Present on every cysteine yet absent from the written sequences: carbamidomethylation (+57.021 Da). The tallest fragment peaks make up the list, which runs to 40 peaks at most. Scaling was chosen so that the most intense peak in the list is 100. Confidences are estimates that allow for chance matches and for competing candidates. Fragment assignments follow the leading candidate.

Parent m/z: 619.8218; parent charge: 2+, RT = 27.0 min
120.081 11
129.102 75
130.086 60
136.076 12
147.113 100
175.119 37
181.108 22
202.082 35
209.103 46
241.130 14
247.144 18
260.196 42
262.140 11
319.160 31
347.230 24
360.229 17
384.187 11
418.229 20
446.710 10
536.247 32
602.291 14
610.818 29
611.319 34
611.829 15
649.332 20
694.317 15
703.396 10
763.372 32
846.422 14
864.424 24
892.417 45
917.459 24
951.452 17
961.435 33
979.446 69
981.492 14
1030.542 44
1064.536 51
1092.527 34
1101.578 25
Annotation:
175.119,y1 +R
846.422,y8
917.459,y9 +A
1030.542,y10 +L
1101.578,y11 +A
209.103,b2 +HA
1064.536,b11
181.108,a2
610.818,parent-18^2
611.319,parent-18^2 iso1
Rank 1: HALATGNWVGGR (confidence 0.90)
Modified residues: none
Formula: C54H83N19O15
Monoisotopic mass: 1237.6316 Da
Precursor mass error: -2.1 ppm
Matched intensity: 27%
Backbone bonds with an ion: 5 of 11
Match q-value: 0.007
Order not fixed by the main ion series: T5-G11

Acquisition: Experimental condition: organism: Metallosphaera javensis and Candidatus Micrarchaeota ARM-1; material: whole cells; treatment: co-culture with symbiont ARM-1. Protease: trypsin. The fragmentation method was HCD, and the measurements were made on Orbitrap Exploris 480.